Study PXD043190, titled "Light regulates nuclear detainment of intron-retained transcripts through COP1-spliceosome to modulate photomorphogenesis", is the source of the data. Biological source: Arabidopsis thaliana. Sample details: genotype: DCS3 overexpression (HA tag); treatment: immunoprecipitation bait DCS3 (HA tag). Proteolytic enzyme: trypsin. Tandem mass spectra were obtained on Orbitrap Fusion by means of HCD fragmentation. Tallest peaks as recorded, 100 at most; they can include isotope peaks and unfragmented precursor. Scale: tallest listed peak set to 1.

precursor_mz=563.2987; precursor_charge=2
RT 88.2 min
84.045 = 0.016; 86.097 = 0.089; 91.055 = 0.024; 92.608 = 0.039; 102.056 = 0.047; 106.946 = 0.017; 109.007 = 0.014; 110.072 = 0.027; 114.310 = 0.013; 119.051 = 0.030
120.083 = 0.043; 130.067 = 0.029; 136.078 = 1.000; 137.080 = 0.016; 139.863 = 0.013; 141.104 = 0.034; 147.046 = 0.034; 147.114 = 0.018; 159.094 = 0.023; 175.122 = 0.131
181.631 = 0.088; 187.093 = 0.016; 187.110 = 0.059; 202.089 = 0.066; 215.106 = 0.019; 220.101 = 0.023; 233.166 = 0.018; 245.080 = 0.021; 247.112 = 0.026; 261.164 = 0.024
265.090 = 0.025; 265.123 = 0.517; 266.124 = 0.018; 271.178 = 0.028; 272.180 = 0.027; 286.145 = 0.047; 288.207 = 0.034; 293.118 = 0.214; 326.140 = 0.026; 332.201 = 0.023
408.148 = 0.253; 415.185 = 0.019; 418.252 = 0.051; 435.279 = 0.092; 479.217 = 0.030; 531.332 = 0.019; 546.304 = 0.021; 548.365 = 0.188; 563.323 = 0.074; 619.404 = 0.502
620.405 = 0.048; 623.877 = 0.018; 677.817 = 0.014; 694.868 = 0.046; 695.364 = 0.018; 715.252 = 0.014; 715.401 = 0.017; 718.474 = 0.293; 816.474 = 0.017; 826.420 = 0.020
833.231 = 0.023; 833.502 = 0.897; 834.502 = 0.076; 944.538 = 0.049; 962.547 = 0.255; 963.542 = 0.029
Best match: YEDVALFLR 0.99
Modified residues: none; Monoisotopic mass: 1124.5866 Da; Mass error: -3.3 ppm; Measured neutral mass: 1124.583 Da; Stretches of unproven order: none
Labelled peaks: 84.045 = E-H2O immonium, 86.097 = L/I immonium, 102.056 = E immonium, 120.083 = F immonium, 136.078 = Y immonium, 137.080 = Y immonium isotope, 175.122 = y1, 187.110 = int(DV-CO), 215.106 = int(DV), 245.080 = int(ED), 261.164 = int(LF), 265.123 = a2, 266.124 = a2 isotope, 271.178 = y2-NH3, 286.145 = int(DVA), 288.207 = y2, 293.118 = b2, 332.201 = int(ALF), 408.148 = b3, 418.252 = y3-NH3, 435.279 = y3, 548.365 = y4, 619.404 = y5, 620.405 = y5 isotope, 718.474 = y6, 816.474 = y7-NH3, 833.502 = y7, 834.502 = y7 isotope, 944.538 = y8-H2O, 962.547 = y8, 963.542 = y8 isotope